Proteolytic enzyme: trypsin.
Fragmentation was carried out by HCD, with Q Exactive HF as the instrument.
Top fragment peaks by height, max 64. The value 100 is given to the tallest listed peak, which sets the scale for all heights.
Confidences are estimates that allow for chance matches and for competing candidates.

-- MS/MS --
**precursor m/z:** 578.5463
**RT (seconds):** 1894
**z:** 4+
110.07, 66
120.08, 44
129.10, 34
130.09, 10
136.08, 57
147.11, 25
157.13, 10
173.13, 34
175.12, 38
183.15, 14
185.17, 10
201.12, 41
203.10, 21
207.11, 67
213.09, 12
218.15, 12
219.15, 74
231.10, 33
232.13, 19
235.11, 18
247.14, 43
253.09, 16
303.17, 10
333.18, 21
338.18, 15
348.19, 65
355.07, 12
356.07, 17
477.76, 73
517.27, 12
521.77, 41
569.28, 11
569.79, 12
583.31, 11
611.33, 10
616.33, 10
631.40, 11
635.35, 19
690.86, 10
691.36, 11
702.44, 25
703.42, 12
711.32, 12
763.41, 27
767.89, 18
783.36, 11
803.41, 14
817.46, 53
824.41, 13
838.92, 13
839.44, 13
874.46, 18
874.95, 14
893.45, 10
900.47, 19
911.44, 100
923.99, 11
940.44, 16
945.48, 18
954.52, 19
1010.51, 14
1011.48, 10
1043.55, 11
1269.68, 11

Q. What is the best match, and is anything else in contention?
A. AYTEVAAAHQQQLHQLEFAR (99%)

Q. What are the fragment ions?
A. immonium H 110.07 | immonium F 120.08 | immonium Y 136.08 | y1 175.12 | a2 207.11 | b2 235.11 | y15^3+ 583.31 | y16^3+ 616.33 | y5 635.35 | y11-NH3^2+ 690.86 | y11-NH3^2+ M+1 691.36 | y6 763.41 | y12^2+ 767.89 | y13^2+ 803.41 | b15^2+ 838.92 | y15^2+ 874.46 | y7 900.47 | y16^2+ 923.99 | y10 1269.68

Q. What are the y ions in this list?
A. y1, y5, y6, y7, y10, y12, y13, y15 and y16.

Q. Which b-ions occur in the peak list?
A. b2 and b15.

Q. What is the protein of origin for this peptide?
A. Envoplakin (EVPL, E1B9N6), residues 857 to 876.